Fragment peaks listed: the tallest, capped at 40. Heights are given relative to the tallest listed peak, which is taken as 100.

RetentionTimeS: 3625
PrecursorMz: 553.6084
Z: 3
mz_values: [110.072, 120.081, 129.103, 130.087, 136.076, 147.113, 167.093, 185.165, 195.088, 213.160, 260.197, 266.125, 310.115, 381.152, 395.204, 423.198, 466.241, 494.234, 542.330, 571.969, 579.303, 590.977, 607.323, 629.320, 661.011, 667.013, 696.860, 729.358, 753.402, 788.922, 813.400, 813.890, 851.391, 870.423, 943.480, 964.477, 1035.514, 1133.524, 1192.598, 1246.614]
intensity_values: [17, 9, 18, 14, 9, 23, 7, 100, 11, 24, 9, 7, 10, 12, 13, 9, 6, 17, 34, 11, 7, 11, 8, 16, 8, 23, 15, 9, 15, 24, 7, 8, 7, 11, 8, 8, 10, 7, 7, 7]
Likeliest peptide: no confident match

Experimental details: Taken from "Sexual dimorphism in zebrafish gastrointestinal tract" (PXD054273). The sample analysed here came from Danio rerio. The protease here was trypsin. Fragmentation: HCD; instrument: Q Exactive HF.